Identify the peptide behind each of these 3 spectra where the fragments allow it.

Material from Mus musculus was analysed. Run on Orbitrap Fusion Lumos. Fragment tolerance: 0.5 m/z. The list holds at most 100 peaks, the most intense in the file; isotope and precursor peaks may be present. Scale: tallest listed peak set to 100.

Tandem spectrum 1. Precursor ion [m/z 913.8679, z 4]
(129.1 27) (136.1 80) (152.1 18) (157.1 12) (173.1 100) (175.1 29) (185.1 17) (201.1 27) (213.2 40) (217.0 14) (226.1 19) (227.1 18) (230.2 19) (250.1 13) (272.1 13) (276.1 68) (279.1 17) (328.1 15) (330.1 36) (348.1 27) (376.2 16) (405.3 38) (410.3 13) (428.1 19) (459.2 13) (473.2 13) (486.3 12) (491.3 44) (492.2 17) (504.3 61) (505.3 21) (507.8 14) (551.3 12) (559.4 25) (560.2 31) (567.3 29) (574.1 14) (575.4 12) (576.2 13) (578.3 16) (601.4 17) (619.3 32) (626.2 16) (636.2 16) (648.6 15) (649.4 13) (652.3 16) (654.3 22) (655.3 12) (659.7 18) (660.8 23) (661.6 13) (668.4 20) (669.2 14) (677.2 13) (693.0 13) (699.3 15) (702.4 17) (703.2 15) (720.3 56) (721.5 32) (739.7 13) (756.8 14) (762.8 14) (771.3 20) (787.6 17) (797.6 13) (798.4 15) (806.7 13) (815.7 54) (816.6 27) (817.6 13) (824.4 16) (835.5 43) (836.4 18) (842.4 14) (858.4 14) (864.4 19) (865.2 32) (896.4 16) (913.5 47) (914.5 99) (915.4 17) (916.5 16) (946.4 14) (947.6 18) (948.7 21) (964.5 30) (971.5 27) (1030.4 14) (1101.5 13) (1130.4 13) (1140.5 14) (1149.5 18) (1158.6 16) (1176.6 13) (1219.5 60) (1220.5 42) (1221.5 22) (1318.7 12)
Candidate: unknown
Precursor neutral mass: 3651.442 Da

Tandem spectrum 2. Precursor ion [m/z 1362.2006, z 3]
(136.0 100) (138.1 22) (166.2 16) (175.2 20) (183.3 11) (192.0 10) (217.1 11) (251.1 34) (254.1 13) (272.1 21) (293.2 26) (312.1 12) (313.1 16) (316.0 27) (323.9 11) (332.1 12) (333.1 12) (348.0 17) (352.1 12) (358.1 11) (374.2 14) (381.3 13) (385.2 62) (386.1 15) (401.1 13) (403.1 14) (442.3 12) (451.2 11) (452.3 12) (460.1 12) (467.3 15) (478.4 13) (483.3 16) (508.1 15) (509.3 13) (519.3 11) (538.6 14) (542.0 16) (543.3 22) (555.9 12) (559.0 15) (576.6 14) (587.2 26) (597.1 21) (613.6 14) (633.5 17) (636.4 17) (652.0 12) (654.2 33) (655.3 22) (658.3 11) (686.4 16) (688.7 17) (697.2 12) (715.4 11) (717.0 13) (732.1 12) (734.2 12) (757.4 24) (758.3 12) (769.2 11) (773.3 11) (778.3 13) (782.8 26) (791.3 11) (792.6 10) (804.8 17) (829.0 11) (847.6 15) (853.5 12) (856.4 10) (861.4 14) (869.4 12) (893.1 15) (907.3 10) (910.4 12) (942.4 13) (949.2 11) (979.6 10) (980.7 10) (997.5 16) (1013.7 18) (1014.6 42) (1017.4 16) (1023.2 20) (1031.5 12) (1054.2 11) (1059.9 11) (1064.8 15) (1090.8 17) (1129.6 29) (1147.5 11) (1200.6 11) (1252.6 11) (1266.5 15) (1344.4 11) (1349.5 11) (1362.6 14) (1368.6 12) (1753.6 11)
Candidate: unidentified
Precursor neutral mass: 4083.580 Da

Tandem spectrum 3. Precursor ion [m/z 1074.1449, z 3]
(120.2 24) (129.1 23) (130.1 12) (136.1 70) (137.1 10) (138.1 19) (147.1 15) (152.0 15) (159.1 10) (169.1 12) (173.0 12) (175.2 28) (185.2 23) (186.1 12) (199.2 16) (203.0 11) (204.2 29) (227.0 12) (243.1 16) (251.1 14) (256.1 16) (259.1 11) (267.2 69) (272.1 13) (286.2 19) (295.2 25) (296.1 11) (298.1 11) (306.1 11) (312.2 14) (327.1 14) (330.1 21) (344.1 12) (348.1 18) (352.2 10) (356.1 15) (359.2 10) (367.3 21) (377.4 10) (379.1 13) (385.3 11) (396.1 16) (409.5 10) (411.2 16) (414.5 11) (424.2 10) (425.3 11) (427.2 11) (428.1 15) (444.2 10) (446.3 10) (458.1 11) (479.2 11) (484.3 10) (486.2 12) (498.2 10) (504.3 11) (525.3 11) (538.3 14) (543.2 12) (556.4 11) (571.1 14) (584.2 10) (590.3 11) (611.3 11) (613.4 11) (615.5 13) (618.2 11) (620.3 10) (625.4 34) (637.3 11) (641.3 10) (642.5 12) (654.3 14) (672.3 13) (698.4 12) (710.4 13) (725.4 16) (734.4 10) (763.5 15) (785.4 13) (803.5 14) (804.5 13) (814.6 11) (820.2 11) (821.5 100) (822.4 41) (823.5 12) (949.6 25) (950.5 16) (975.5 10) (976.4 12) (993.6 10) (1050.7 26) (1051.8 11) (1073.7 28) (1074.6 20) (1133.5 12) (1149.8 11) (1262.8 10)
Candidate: no peptide assigned
Precursor neutral mass: 3219.413 Da